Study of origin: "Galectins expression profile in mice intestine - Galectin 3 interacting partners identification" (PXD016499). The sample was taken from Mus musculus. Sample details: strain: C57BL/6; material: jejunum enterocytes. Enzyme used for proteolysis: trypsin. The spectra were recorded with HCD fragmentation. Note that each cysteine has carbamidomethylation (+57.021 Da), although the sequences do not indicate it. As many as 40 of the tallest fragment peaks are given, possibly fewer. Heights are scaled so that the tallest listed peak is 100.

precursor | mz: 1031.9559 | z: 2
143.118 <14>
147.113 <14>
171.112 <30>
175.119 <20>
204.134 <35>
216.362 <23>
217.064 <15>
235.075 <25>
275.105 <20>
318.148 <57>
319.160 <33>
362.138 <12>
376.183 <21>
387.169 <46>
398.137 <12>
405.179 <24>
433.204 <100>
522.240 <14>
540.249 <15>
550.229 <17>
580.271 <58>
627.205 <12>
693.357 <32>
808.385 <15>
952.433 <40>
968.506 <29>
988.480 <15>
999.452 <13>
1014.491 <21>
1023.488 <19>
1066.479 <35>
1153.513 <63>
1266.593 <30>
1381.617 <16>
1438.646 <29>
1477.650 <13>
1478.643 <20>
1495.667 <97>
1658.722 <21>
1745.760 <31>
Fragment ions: 147.11 y1 | 204.13 y2 | 319.16 y3 | 376.18 y4 | 433.20 y5 | 580.27 y6 | 693.36 y7 | 808.39 y8 | 952.43 y10 | 1066.48 y11 | 1153.51 y12 | 1266.59 y13 | 1381.62 y14 | 1438.65 y15 | 1495.67 y16 | 1658.72 y17 | 1745.76 y18 | 171.11 b2 | 318.15 b3 | 405.18 b4 | 1477.65 y16-18 | 1478.64 y16-17 | 387.17 b4-18 | 550.23 b5-18 | 143.12 a2 | 217.06 internal M(+15.99)S-18 | 235.08 internal M(+15.99)S | 398.14 internal M(+15.99)SY
Rank 1: AVM(+15.99)SYGGDLSNGSDLFGGN(+0.98)GK (confidence 99%)
Precursor error: +1.1 ppm | Share of listed intensity explained: 82% | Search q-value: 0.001 | Neutral mass: 2061.897 Da | Stretches of unproven order: A1-V2, G12-S13